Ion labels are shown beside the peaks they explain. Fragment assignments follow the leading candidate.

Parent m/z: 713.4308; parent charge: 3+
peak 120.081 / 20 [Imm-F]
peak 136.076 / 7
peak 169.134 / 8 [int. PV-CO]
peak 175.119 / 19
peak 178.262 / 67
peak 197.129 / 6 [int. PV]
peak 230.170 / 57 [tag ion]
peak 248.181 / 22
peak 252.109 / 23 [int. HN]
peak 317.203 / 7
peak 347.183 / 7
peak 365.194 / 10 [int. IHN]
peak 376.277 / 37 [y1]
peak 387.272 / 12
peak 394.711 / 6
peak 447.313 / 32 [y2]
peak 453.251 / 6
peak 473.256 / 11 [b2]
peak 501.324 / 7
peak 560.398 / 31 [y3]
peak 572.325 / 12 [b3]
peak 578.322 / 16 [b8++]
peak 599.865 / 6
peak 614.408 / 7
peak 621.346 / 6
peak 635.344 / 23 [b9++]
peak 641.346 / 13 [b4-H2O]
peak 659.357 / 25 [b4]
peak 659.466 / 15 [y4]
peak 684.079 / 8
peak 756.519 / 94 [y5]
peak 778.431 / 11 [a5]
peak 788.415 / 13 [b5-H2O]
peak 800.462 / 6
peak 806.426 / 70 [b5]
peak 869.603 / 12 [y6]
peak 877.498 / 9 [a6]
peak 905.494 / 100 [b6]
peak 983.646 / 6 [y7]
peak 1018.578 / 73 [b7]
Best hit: (+229.16)-NEVSFVIHNLPVLAK(+229.16)
Certainty: 99%
Error: +1.9 ppm | Bond coverage: 13 of 14 | Neutral mass: 2137.271 Da

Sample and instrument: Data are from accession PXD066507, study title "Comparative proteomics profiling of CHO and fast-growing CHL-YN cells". Taxon: Cricetulus griseus. Sample details: tmt channels: CHO-K1-IgG cells, CHL-YN-IgG cells, lung tissue (triplicates); fraction: 24. The peptides result from digestion with trypsin. Instrument: Orbitrap Fusion Lumos (fragmentation by HCD).